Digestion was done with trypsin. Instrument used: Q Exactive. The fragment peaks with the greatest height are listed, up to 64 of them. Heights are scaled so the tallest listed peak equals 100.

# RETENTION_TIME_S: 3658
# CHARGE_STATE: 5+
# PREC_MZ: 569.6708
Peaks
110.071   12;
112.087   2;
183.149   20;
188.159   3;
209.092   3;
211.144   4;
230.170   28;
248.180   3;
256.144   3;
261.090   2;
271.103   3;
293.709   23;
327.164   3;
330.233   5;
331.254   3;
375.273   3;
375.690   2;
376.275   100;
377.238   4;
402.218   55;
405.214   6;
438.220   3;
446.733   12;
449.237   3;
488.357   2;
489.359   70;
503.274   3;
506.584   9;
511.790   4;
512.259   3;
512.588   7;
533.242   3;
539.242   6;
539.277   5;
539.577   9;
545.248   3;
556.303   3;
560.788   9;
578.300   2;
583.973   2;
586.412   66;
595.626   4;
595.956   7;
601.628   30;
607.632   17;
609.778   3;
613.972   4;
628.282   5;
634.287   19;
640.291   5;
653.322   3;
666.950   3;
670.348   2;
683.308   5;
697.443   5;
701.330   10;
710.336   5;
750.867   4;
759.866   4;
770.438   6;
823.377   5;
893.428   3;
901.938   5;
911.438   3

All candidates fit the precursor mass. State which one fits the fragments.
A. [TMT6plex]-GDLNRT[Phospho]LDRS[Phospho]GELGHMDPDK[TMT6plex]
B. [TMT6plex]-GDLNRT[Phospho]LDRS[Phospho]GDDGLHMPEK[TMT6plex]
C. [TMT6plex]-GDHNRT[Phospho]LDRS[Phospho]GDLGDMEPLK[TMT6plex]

Choice C ([TMT6plex]-GDHNRT[Phospho]LDRS[Phospho]GDLGDMEPLK[TMT6plex]).

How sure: confident, 99%
Ion assignments: [(376.275, "y1+"), (489.359, "y2+"), (586.412, "y3+"), (402.218, "b2+"), (230.170, "cleaved tag"), (293.709, "y3++"), (183.149, "internal PL-CO"), (446.733, "b6-H3PO4++"), (110.071, "H immonium"), (560.788, "b8-H3PO4++"), (405.214, "b5++"), (539.277, "b3+"), (697.443, "y4-H2O+"), (211.144, "internal PL"), (653.322, "b4+"), (503.274, "b7-H3PO4++"), (666.950, "b15+++"), (327.164, "b4++"), (609.778, "b8++"), (112.087, "R-NH3 immonium"), (261.090, "internal ME")]